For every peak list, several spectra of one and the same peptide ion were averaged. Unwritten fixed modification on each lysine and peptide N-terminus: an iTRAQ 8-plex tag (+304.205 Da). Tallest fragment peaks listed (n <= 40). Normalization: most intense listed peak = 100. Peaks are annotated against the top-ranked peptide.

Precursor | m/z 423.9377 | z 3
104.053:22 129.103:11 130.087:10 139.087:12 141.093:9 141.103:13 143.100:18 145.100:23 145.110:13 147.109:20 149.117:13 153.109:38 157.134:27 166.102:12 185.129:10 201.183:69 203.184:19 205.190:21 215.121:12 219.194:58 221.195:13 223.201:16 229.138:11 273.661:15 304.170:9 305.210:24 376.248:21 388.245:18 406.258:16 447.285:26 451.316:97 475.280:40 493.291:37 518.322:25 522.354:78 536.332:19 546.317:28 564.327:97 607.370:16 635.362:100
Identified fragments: y1 +K (451.316), y2 +A (522.354), b1 +T (406.258), b2 +S (493.291), b3 +A (564.327), b4 +A (635.362), b2-H2O (475.280), b3-H2O (546.317), a3 (536.332), a4 (607.370), int AL-CO (157.134), int AL (185.129), tag ion (305.210)
Top hit: TSAALAK, 0.99
Mods: only the fixed ones; Elemental formula: C42[13C]14H100N14[15N]2O16; Monoisotopic mass: 1268.7914 Da; Share of listed intensity explained: 52%; Bond coverage: 6 of 6; Stretches of unproven order: none

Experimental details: Organism(s): Escherichia coli. Fragmented using HCD.